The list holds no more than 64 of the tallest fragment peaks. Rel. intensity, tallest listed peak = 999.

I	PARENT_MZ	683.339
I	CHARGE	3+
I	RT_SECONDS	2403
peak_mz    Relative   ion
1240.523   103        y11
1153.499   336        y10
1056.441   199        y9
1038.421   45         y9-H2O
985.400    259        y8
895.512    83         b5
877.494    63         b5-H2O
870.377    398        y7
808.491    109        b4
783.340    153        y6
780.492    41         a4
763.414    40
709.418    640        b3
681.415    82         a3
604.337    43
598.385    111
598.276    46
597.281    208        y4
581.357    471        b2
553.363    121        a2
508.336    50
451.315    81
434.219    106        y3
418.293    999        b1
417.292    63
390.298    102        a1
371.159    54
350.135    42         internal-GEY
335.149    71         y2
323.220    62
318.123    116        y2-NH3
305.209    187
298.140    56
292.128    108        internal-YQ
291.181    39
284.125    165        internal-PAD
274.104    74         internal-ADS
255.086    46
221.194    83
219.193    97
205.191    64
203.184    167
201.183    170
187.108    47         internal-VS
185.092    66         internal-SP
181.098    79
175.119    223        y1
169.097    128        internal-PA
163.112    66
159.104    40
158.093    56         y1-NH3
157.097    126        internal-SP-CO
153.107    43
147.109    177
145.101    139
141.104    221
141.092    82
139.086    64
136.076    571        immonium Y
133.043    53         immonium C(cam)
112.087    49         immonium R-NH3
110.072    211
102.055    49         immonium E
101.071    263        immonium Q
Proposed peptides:
1. [iTRAQ8plex]-LYQVSPADSGEYVC[Carbamidomethyl]R, 0.99
Modifications: an iTRAQ 8-plex tag on the N-terminus and carbamidomethylation on C14; Chemical formula: C82[13C]7H138N23[15N]O29S; Theoretical neutral mass: 2046.9987 Da; Matched intensity: 72%; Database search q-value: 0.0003; Precursor neutral mass: 2046.995 Da

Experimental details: The specimen is from Capra hircus. The proteins had been digested by trypsin. Mass spectrometer used: Q Exactive HF.